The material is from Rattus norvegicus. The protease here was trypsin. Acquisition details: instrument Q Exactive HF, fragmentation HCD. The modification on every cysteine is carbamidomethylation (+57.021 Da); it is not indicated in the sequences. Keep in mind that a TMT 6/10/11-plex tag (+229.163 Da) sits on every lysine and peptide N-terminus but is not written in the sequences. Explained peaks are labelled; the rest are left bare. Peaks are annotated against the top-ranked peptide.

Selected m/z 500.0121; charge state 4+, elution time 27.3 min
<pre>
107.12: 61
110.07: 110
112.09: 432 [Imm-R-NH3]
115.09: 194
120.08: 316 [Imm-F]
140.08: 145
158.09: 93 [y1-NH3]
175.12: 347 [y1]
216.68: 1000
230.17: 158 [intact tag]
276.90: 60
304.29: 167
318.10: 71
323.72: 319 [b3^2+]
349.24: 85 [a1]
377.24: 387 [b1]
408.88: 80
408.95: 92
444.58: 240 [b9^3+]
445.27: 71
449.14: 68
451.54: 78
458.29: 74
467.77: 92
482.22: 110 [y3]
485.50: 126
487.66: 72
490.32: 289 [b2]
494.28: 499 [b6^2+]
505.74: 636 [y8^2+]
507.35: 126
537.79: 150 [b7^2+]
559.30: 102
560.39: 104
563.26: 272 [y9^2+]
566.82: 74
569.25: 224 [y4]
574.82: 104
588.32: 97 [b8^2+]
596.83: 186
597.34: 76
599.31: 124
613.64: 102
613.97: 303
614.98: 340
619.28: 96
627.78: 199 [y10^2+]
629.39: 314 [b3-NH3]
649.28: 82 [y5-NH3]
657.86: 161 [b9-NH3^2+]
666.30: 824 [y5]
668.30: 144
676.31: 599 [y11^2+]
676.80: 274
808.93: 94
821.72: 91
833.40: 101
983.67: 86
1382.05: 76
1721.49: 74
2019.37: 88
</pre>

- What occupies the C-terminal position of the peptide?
  R, arginine.

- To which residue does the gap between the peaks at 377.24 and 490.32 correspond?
  Gap 113.08: leucine or isoleucine (L/I), residue mass 113.08.

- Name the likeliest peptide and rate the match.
  FLRPEDSTRPSCFR - 99%

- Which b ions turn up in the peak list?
  b1, b2, b3, b6, b7, b8 and b9.

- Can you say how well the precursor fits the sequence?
  Using the theoretical m/z of 500.0111, one obtains an error of +2.1 ppm.

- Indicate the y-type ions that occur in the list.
  y1, y3, y4, y5, y8, y9, y10 and y11.